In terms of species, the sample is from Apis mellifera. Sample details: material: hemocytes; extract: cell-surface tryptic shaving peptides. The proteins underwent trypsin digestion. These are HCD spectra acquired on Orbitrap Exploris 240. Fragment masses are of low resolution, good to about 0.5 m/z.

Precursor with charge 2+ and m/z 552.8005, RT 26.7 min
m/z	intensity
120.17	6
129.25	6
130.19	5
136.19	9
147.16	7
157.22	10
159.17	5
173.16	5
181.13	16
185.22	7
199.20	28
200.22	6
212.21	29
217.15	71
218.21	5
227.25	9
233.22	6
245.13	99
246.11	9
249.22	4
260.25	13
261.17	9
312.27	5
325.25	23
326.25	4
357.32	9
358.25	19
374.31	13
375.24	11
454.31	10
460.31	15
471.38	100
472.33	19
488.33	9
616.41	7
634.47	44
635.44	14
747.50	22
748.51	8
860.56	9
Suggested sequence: DEIIYPNLK
ID confidence: almost certain
Could also be: none in contention
Molecular formula: C51H81N11O16 | Mass error: +0.2 ppm | Share of listed intensity explained: 66% | Protein: Hexamerin 70a (Hex70a, A0A8U0WQF3) | Taxon: Apis mellifera | Observed mass: 1103.586 Da | Order not shown by the fragments: D1-E2
Fragment assignments:
120.17	6	none
129.25	6	y1-H2O
130.19	5	none
136.19	9	immonium Y
147.16	7	y1
157.22	10	none
159.17	5	none
173.16	5	none
181.13	16	none
185.22	7	none
199.20	28	none
200.22	6	none
212.21	29	none
217.15	71	a2
218.21	5	none
227.25	9	none
233.22	6	none
245.13	99	b2
246.11	9	none
249.22	4	none
260.25	13	y2
261.17	9	none
312.27	5	none
325.25	23	none
326.25	4	none
357.32	9	y3-NH3
358.25	19	b3
374.31	13	y3
375.24	11	none
454.31	10	none
460.31	15	none
471.38	100	y4
472.33	19	y4 iso1
488.33	9	none
616.41	7	none
634.47	44	y5
635.44	14	y5 iso1
747.50	22	y6
748.51	8	y6 iso1
860.56	9	y7